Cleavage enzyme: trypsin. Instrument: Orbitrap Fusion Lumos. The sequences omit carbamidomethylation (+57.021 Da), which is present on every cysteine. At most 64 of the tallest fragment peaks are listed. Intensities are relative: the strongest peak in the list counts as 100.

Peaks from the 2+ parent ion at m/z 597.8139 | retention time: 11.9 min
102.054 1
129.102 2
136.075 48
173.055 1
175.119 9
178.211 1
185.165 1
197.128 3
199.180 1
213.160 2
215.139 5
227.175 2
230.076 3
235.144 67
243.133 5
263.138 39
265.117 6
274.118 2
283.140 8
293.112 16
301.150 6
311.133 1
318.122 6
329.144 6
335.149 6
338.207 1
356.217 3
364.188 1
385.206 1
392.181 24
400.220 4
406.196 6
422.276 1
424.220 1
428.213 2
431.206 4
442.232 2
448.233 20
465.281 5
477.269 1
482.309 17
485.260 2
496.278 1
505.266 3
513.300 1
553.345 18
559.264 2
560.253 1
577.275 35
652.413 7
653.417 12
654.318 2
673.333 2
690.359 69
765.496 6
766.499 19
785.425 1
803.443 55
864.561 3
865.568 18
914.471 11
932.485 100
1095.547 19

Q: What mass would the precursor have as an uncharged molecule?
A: Subtract 1.00728 from the m/z and multiply the result by 2: 1193.613 Da.

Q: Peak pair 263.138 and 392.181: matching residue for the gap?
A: The match is glutamate (E): gap 129.043, residue mass 129.043.

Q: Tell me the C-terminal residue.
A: It is arginine (R).

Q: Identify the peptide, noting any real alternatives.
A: VYEILELCR
Assignment confidence: near certain
Alternative assignments: none found

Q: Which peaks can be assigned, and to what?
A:
y1: 175.119
y2: 335.149
y3: 448.233
y4: 577.275
y5: 690.359
y6: 803.443
y7: 932.485
y8: 1095.547
b2: 263.138
b3: 392.181
b4: 505.266
y2-17: 318.122
y3-17: 431.206
y4-18: 559.264
y4-17: 560.253
y5-17: 673.333
y6-18: 785.425
y7-18: 914.471
a2: 235.144
a3: 364.188
a4: 477.269
int(IL-28): 199.180
int(EI-28): 215.139
int(IL): 227.175
int(EI): 243.133
int(YE-28): 265.117
int(YE): 293.112
int(EIL-18): 338.207
int(EIL): 356.217
int(YEI): 406.196
int(EILE): 485.260
immonium E: 102.054
immonium Y: 136.075